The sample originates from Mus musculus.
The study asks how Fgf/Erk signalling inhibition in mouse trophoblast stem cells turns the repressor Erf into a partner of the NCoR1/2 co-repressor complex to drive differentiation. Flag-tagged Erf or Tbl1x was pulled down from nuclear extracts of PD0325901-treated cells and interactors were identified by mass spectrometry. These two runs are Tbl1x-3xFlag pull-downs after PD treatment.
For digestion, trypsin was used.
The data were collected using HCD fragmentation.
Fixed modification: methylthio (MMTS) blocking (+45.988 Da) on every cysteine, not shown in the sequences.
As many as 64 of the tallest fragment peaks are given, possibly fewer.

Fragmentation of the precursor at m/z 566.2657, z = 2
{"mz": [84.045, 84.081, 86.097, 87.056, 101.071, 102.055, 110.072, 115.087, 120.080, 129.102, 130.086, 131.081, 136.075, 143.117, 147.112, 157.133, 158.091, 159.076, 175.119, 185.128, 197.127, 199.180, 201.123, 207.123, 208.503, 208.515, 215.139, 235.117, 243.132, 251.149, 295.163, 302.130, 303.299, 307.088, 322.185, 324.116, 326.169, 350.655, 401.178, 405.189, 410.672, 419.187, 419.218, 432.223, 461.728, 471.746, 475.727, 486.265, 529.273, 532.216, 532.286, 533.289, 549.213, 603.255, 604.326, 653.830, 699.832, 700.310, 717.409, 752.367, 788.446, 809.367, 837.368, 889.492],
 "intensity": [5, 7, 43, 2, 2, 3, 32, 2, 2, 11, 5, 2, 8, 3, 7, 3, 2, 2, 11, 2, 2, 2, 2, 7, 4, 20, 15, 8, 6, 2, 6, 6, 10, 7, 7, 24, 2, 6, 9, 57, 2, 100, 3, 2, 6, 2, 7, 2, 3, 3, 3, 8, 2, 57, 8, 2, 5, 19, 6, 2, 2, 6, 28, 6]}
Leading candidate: REDMAPHIY, 0.98
Backbone bonds with an ion: 6 of 8
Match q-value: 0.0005
Source protein: Unconventional myosin-XVIIIa (Myo18a, Q9JMH9)
Location: 467-475
Measured neutral mass: 1130.517 Da
Cleavage: one end was not made by the enzyme
Order not fixed by the main ion series: R1-D3
Peak labels: 295.163 y2, 432.223 y3, 529.273 y4, 401.178 b3, 532.216 b4, 603.255 b5, 302.130 b5^2, 700.310 b6, 350.655 b6^2, 837.368 b7, 419.187 b7^2, 475.727 b8^2, 410.672 b7-NH3^2, 809.367 a7, 207.123 int PH-CO, 235.117 int PH, 251.149 int HI, 84.045 E-H2O immonium, 86.097 L/I immonium, 102.055 E immonium, 110.072 H immonium, 136.075 Y immonium